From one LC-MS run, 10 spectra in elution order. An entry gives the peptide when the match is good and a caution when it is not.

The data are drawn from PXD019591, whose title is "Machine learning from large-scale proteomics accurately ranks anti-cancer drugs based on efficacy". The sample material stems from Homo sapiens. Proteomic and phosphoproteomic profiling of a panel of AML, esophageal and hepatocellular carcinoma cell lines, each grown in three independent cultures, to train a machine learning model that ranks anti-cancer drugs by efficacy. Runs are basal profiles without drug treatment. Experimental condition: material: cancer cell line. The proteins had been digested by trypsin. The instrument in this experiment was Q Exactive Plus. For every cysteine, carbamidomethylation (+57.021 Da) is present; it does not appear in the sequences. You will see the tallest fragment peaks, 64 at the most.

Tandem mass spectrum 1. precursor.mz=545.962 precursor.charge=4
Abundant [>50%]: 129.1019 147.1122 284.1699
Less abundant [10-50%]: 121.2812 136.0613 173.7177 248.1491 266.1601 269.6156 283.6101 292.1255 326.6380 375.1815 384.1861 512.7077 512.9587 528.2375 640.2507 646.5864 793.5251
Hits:
1. KDDSHS[Phospho]AEDSEDEKEDHK, probability 45%
2. KDDS[Phospho]HSAEDSEDEKEDHK, probability 25%
3. KDDSHSAEDS[Phospho]EDEKEDHK, probability 20%
Identified fragments (best match):
y1-H2O+: 129.1019
y1+: 147.1122
y2-H2O+: 266.1601
b5-NH3++: 283.6101
y2+: 284.1699
b5++: 292.1255
b6-H3PO4++: 326.6380
y6-H2O++: 384.1861
y4+: 528.2375

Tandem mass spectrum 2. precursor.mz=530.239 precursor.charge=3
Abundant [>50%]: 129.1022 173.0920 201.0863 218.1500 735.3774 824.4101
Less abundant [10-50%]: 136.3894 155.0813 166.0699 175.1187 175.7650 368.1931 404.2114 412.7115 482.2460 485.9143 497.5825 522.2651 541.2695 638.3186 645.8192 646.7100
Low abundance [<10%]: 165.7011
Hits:
1. AETEKQS[Phospho]PPHGEAK, probability 85%
2. AET[Phospho]EKQSPPHGEAK, probability 5%
Identified fragments (best match):
y1-H2O+: 129.1022
a2+: 173.0920
b2+: 201.0863
y2+: 218.1500
y7++: 368.1931
y4+: 404.2114
precursor-H3PO4+++: 497.5825
y5+: 541.2695
y6+: 638.3186
y12-H3PO4++: 645.8192
y7+: 735.3774

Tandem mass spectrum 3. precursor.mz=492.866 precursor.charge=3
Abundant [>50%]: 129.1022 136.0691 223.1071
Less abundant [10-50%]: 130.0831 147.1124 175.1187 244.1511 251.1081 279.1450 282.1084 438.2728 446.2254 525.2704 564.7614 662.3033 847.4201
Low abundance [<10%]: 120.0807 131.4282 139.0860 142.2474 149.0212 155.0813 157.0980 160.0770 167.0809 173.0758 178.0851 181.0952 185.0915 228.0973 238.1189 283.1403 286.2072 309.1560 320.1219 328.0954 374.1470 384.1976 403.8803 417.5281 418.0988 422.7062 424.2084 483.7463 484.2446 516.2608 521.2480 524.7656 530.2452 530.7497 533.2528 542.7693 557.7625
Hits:
1. SYS[Phospho]PDGKESPSDK, probability 98%
Identified fragments:
y1-H2O+: 129.1022
y1+: 147.1124
a2+: 223.1071
b3-H3PO4+: 320.1219
b3+: 418.0988
y8++: 424.2084
y4+: 446.2254
y10-H2O++: 521.2480
y10++: 530.2452
y10++ 13C: 530.7497
y5+: 533.2528
y11-H3PO4++: 564.7614
y6+: 662.3033
y8+: 847.4201

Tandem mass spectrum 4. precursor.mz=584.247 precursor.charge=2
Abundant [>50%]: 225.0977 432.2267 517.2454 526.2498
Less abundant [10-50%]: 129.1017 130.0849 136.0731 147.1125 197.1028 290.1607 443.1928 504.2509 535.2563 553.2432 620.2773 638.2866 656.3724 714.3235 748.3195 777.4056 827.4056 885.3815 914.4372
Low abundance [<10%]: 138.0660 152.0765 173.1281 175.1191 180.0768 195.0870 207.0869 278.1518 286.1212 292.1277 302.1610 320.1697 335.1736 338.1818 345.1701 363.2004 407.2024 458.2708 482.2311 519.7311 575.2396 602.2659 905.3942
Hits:
1. HSLSGSS[Phospho]PGMK, probability 55%
2. HSLS[Phospho]GSSPGMK, probability 20%
3. HSLSGS[Phospho]SPGMK, probability 20%
Identified fragments (best match):
y1-H2O+: 129.1017
y1-NH3+: 130.0849
y1+: 147.1125
a2+: 197.1028
b2-H2O+: 207.0869
b2+: 225.0977
y2+: 278.1518
PGM internal: 286.1212
b3-H2O+: 320.1697
y3+: 335.1736
b3+: 338.1818
b4-H2O+: 407.2024
y4+: 432.2267
b5+: 482.2311
precursor-H3PO4++: 535.2563
precursor-H2O++: 575.2396
b7-H3PO4+: 638.2866

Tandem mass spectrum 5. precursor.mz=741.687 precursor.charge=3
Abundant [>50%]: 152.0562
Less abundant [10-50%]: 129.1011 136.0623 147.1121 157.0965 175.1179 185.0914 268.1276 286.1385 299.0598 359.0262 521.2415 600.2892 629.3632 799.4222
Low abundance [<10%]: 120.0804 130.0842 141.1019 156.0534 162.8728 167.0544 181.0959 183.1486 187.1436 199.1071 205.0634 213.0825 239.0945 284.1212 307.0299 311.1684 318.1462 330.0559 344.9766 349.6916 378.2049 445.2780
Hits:
1. SPTLSQVHS[Phospho]PLVTS[Phospho]PSANLK, probability 60%
2. SPTLS[Phospho]QVHSPLVTS[Phospho]PSANLK, probability 10%
3. SPTLSQVHS[Phospho]PLVT[Phospho]SPSANLK, probability 10%
4. none of these, probability 20%
Identified fragments (best match):
y1-H2O+: 129.1011
y1-NH3+: 130.0842
y1+: 147.1121
a2+: 157.0965
b2+: 185.0914
b3-H2O+: 268.1276
b3+: 286.1385
y7-H3PO4++: 349.6916
y4+: 445.2780
y6+: 629.3632
y8-H3PO4+: 799.4222

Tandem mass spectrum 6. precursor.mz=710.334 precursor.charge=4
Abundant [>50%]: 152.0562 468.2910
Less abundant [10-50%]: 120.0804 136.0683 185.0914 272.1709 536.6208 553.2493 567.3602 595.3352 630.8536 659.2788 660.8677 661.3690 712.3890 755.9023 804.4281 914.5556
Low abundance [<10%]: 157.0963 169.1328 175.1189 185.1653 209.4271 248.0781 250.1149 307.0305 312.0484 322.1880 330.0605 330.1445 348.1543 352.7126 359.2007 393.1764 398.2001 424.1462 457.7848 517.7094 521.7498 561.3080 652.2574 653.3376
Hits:
1. ISYT[Phospho]PPES[Phospho]PVPSYASSTPLHVPVPR, probability 45%
2. IS[Phospho]YTPPES[Phospho]PVPSYASSTPLHVPVPR, probability 25%
3. IS[Phospho]YT[Phospho]PPESPVPSYASSTPLHVPVPR, probability 10%
4. none of these, probability 20%
Identified fragments (best match):
PS-CO internal: 157.0963
y1+: 175.1189
PS internal: 185.0914
y2+: 272.1709
PSY-H2O internal: 330.1445
PSY internal: 348.1543
y6++: 352.7126
y8++: 457.7848
y4+: 468.2910
y15+++: 536.6208
y5+: 567.3602
y11++: 595.3352
y12++: 630.8536
y13++: 712.3890
y14++: 755.9023
y15++: 804.4281
y8+: 914.5556

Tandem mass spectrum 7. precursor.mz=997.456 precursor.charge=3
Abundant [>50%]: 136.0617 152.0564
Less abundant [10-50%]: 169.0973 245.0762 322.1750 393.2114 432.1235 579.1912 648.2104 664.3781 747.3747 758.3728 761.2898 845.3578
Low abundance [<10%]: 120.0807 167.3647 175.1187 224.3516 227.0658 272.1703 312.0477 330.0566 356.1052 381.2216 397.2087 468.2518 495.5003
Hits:
1. [Gln->pyro-Glu]-QLPALDGSLM[Oxidation]GPES[Phospho]PPAQEEEAPVSPHK, probability 50%
2. [Gln->pyro-Glu]-QLPALDGS[Phospho]LM[Oxidation]GPESPPAQEEEAPVSPHK, probability 10%
3. none of these, probability 40%
Identified fragments (best match):
b3+: 322.1750
y3+: 381.2216
b4+: 393.2114
PALD internal: 397.2087
y4+: 468.2518
y6+: 664.3781
y14++: 758.3728

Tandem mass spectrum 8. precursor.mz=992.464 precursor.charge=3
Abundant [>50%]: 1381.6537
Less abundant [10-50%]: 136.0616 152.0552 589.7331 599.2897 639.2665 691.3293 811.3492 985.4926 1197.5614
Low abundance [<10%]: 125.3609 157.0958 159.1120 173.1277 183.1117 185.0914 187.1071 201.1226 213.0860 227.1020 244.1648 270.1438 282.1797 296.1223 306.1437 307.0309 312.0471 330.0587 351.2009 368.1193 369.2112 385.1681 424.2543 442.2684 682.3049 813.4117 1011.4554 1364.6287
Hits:
1. SLS[Phospho]PEDAESLSVLSVPSPDTANQEPTPK, probability 85%
2. S[Phospho]LSPEDAESLSVLSVPSPDTANQEPTPK, probability 5%
Identified fragments (best match):
PS-CO internal: 157.0958
SV-CO internal: 159.1120
a2+: 173.1277
b2-H2O+: 183.1117
PS internal: 185.0914
SV internal: 187.1071
b2+: 201.1226
PD internal: 213.0860
PE internal: 227.1020
y2+: 244.1648
b3-H3PO4+: 270.1438
b3+: 368.1193
PDTA internal: 385.1681
y4-H2O+: 424.2543
y4+: 442.2684
y11++: 599.2897
b7-H3PO4+: 682.3049
y13++: 691.3293
b8-H3PO4+: 811.3492
y7+: 813.4117
y9+: 985.4926
b10-H3PO4+: 1011.4554
y11+: 1197.5614
y13-NH3+: 1364.6287
y13+: 1381.6537

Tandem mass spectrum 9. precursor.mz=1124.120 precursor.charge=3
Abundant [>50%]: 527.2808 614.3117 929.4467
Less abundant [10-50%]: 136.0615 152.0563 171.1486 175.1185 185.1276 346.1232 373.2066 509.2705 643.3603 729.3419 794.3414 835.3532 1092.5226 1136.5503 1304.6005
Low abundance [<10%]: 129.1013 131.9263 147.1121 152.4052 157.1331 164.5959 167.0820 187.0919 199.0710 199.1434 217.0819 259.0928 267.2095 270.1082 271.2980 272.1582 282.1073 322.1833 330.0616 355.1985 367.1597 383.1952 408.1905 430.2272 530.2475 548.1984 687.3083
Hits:
1. ALSEEMADTLEEGSAS[Phospho]PTS[Phospho]PDYSLDSPGPEK, probability 45%
2. ALSEEMADT[Phospho]LEEGSASPTS[Phospho]PDYSLDSPGPEK, probability 20%
3. ALSEEMADTLEEGS[Phospho]ASPTS[Phospho]PDYSLDSPGPEK, probability 15%
4. none of these, probability 20%
Identified fragments (best match):
y1-H2O+: 129.1013
y1+: 147.1121
a2+: 157.1331
b2+: 185.1276
SE-H2O internal: 199.0710
SE internal: 217.0819
EE internal: 259.0928
b3+: 272.1582
SEE internal: 346.1232
y3-H2O+: 355.1985
y3+: 373.2066
b4-H2O+: 383.1952
y4+: 430.2272
y5-H2O+: 509.2705
y5+: 527.2808
b5+: 530.2475
y6+: 614.3117
y13-H3PO4++: 687.3083
y7+: 729.3419
y15++: 835.3532
y9+: 929.4467
y10+: 1092.5226
y12+: 1304.6005

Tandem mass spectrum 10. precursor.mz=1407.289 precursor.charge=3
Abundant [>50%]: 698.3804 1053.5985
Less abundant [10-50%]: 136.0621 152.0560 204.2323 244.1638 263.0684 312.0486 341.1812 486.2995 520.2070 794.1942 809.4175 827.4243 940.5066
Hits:
1. M[Oxidation]DTGVEVS[Phospho]DIGSQDAPIILSDS[Phospho]EEEEMIILEPDKNPK, probability 10%
2. M[Oxidation]DTGVEVS[Phospho]DIGSQDAPIILS[Phospho]DSEEEEMIILEPDKNPK, probability 10%
3. M[Oxidation]DTGVEVSDIGS[Phospho]QDAPIILSDS[Phospho]EEEEMIILEPDKNPK, probability 10%
4. M[Oxidation]DTGVEVSDIGS[Phospho]QDAPIILS[Phospho]DSEEEEMIILEPDKNPK, probability 10%
5. none of these, probability 60%
Identified fragments (best match):
y2+: 244.1638
b2+: 263.0684
y3-NH3+: 341.1812
y4+: 486.2995
b5+: 520.2070
y6+: 698.3804
y7-H2O+: 809.4175
y7+: 827.4243
y8+: 940.5066
y9+: 1053.5985